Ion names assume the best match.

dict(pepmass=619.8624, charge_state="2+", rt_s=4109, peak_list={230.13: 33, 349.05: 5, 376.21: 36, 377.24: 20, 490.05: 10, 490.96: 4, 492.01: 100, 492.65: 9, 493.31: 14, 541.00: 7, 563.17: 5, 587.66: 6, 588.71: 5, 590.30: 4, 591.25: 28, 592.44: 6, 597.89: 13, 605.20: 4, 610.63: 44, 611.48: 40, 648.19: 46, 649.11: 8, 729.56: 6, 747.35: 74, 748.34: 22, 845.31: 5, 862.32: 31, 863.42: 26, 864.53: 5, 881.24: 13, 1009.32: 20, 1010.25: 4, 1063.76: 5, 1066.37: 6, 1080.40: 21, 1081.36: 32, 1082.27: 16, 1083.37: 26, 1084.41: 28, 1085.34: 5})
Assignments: 376.21 (y1 +K(+229.16)); 490.05 (y2 +N); 648.19 (y4 +GT); 747.35 (y5 +V); 862.32 (y6 +D); 492.01 (b2 +(+229.16)-FD); 349.05 (a1); 563.17 (a3); 591.25 (b3 or y3); 610.63 (precursor-H2O(2+)); 490.96 (y2 13C); 649.11 (y4 13C); 748.34 (y5 13C)
Hits:
1. (+229.16)-FDVGTNK(+229.16) (prob. 0.98)
Modified residues: a TMT 6/10/11-plex tag on the N-terminus and a TMT 6/10/11-plex tag on K7 | Error: +2.4 ppm | Intensity explained: 52%

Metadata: The study's record names Homo sapiens and Mus musculus. Peptides were produced with trypsin as the protease. Fragmentation type: CID. Expect fragment mass errors of up to 0.5 m/z.